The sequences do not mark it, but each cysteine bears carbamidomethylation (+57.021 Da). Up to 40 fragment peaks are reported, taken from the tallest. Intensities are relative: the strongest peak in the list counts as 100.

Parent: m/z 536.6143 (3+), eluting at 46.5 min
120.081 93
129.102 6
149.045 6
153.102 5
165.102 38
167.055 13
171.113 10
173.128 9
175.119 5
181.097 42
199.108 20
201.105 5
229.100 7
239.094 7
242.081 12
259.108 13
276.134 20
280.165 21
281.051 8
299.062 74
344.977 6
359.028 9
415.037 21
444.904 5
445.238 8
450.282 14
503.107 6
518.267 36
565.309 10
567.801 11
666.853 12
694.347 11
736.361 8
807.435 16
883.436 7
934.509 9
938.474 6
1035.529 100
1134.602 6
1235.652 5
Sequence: FQPTVPMLEDKFR (very strong)
Molecular formula: C74H114N18O20S
Matched intensity: 62%
Bonds covered: 10 of 12
From protein: Transmembrane protein 266 (TMEM266, Q2M3C6)
Location: 496-508
Protein's organism: Homo sapiens
Measured neutral mass: 1606.821 Da
Fragment matches: 1035.529 (y8), 120.081 (immonium F), 181.097 (int. PT-H2O), 518.267 (y8++), 276.134 (b2), 199.108 (int. PT), 807.435 (y6), 450.282 (y3), 259.108 (b2-NH3), 666.853 (y11++), 694.347 (y5), 567.801 (y9++), 565.309 (y4), 171.113 (int. PT-CO), 229.100 (int. PM), 938.474 (y7), 1134.602 (y9), 201.105 (int. PM-CO), 175.119 (y1), 1235.652 (y10), 444.904 (y11+++)

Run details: The sample was prepared from Homo sapiens. Method used for fragmentation: HCD.